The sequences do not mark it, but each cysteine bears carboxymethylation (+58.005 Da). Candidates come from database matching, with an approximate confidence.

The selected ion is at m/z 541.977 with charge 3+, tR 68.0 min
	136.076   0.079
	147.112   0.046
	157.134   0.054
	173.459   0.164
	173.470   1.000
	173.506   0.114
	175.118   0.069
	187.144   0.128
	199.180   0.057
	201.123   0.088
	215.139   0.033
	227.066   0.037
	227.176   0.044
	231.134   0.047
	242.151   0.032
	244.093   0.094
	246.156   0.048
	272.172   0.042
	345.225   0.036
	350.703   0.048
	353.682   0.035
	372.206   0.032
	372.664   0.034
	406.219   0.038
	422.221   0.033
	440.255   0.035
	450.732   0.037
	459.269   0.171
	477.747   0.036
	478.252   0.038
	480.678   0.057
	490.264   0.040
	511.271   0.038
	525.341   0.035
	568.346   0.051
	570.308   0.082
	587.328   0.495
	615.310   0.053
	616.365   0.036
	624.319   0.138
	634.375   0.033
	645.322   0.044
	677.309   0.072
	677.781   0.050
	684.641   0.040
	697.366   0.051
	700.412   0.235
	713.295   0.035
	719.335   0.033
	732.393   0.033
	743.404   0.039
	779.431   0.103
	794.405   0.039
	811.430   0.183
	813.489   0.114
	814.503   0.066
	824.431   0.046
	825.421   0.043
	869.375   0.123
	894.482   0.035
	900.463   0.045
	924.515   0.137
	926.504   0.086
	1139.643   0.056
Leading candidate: DQLKPTQLLQNVAR (0.99)
Mods: none | Calculated mass: 1622.9104 Da | Intensity explained: 35% | Stretches of unproven order: D1-Q2, P5-Q7
Assigned peaks:
175.118 y1
227.066 b2-NH3
244.093 b2
246.156 y2
345.225 y3
350.703 y6²⁺
406.219 b7²⁺
459.269 y4
570.308 y5-NH3
587.328 y5
634.375 y11²⁺
700.412 y6
794.405 b7-NH3
811.430 b7
813.489 y7
924.515 b8
1139.643 y10

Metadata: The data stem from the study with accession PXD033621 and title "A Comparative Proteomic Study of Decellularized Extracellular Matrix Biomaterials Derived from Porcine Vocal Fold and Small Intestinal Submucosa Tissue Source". The biological material was derived from Sus scrofa. Experimental condition: material: vocal fold; treatment: decellularized. Digestion was done with trypsin. Which instrument? Orbitrap Fusion.